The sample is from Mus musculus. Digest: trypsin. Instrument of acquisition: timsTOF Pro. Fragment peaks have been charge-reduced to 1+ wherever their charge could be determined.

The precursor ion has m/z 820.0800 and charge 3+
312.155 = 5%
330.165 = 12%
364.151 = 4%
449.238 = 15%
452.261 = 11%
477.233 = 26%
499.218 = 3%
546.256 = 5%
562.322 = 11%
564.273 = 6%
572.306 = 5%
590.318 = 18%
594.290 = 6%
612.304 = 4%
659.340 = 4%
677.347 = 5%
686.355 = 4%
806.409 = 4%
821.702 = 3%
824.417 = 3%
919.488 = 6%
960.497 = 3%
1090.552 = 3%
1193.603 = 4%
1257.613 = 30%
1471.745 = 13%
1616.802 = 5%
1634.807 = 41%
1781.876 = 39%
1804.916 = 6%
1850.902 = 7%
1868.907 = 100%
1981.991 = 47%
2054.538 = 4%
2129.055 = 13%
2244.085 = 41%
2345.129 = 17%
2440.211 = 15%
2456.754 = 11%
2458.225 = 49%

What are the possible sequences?
1) LTDFLSFYTLPSTVM(+15.99)HHPAHK: 99%

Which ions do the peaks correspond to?
312.16 [b3-18], 330.17 [b3], 364.15 [int. TDF], 449.24 [a4], 452.26 [y4], 477.23 [b4], 499.22 [int. SFYT], 562.32 [a5], 572.31 [b5-18], 590.32 [b5], 659.34 [b6-18], 677.35 [b6], 806.41 [b7-18], 824.42 [b7], 1257.61 [y11], 1471.75 [y13], 1616.80 [y14-18], 1634.81 [y14], 1781.88 [y15], 1804.92 [y16-64], 1850.90 [y16-18], 1868.91 [y16], 1981.99 [y17], 2129.06 [y18], 2244.09 [y19], 2345.13 [y20], 2458.23 [prec]

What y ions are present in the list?
y4, y11, y13, y14, y15, y16, y17, y18, y19 and y20.

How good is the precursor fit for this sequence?
Computed m/z 820.0790, giving +1.2 ppm error.

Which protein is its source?
Glycylpeptide N-tetradecanoyltransferase 2 (Nmt2, O70311), residues 427 to 447.

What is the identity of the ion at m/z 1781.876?
The identity of the m/z 1781.876 peak is y15: the last 15 residues (FYTLPSTVMHHPAHK), charge 1+.